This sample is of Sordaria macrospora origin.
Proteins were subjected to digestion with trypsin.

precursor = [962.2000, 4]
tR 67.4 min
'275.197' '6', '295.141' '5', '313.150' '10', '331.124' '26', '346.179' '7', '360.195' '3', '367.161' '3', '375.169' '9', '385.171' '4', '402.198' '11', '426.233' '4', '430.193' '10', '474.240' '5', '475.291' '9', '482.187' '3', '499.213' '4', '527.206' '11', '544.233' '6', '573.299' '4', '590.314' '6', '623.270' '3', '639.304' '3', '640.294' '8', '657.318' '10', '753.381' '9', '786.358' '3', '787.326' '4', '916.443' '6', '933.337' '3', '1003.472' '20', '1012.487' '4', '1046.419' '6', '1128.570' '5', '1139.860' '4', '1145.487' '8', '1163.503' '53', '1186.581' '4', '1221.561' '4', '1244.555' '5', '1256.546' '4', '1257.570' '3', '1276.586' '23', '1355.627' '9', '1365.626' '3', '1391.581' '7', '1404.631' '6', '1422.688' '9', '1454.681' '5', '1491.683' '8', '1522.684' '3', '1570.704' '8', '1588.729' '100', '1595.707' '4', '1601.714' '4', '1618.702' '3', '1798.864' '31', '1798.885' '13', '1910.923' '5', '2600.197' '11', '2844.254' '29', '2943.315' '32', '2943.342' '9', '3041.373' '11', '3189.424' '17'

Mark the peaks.
475.29 (y(4)), 590.31 (y(5) +D), 753.38 (y(6) +Y), 916.44 (y(7) +Y), 1003.47 (y(8) +S), 1163.50 (y(9) +C[+57.0215]), 1276.59 (y(10) +I), 1404.63 (y(11) +Q), 1491.68 (y(12) +S), 1588.73 (y(13) +P), 1798.86 (y(15) +PL), 1128.57 (y(19)^2), 2600.20 (y(22) +NDD), 2844.25 (y(24) +DE), 2943.34 (y(25) +V), 3189.42 (y(27) +M[+15.9949]V), 331.12 (b(3) +TDN), 430.19 (b(4) +V), 544.23 (b(5) +N), 657.32 (b(6) +I), 1221.56 (b(22)^2), 573.30 (y(5)-NH3), 1145.49 (y(9)-H2O), 1570.70 (y(13)-H2O), 1012.49 (y(17)-NH3^2), 527.21 (b(5)-NH3), 639.30 (b(6)-H2O), 640.29 (b(6)-NH3), 786.36 (b(7)-H2O), 787.33 (b(7)-NH3), 402.20 (a(4)), 295.14 (int(PSQ-H2O)), 313.15 (int(PSQ)), 346.18 (int(M[+15.9949]VV)), 360.20 (int(IM[+15.9949]V)), 375.17 (int(NIM[+15.9949])), 426.23 (int(LPSQ)), 474.24 (int(VNIM[+15.9949]))

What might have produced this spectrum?
TDNVNIM[+15.9949]VVDENDDSKELPLPSQIC[+57.0215]SYYDAEKK (99%)

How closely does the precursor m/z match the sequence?
Referenced to the computed m/z of 962.1988, the error is +1.3 ppm.

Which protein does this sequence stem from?
Adenylyl cyclase-associated protein (SMACR_01847, A0A8S9A8E0), residues 480 to 512.